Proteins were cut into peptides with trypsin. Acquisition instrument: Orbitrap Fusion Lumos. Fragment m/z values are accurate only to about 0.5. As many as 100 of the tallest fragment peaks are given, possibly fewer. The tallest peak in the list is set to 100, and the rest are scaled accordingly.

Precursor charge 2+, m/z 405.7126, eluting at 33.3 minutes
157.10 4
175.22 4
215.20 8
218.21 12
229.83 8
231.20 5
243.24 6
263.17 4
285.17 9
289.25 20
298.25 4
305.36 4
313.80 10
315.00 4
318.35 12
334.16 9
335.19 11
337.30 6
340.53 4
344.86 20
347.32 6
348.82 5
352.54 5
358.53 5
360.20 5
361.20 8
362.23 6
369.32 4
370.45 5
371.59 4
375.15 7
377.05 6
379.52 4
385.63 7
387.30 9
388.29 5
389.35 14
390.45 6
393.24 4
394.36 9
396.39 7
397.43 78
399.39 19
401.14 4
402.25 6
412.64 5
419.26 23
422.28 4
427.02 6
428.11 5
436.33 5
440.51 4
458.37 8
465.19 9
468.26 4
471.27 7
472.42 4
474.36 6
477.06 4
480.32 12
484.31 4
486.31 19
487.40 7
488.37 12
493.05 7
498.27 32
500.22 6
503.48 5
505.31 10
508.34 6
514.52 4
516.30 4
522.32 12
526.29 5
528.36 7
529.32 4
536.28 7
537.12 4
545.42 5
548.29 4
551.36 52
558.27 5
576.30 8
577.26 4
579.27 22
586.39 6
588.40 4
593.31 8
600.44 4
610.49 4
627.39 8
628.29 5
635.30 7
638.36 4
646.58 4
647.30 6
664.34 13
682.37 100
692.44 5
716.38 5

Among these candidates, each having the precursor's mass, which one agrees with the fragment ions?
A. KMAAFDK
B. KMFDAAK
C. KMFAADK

Candidate B.

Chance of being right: 95%
Peak identities:
218.21  y2
289.25  y3
551.36  y5
682.37  y6
522.32  b4
593.31  b5
664.34  b6
243.24  b2-NH3
389.35  b3-H2O
505.31  b4-NH3
576.30  b5-NH3
647.30  b6-NH3
577.26  b5-NH3 13C